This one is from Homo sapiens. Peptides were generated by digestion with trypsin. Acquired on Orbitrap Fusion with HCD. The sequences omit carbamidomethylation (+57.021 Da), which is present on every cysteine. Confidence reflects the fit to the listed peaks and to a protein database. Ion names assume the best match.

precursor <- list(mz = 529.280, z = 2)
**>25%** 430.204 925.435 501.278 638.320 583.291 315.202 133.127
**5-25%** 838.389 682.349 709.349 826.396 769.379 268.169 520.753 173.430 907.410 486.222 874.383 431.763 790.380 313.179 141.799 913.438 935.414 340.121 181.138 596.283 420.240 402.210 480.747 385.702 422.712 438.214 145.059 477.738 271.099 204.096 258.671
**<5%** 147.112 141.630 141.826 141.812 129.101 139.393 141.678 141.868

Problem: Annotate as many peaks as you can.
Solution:
- 181.138: y1
- 268.169: y2
- 638.320: y6
- 709.349: y7
- 838.389: y8
- 925.435: y9
- 420.240: b4
- 790.380: b8
- 907.410: y9-18
- 430.204: b9-18(2+)
- 520.753: precursor-17(2+)
- 145.059: internal SG

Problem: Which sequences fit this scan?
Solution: K(+4.03)SEAPSGESR(+6.02)
Assignment confidence: very strong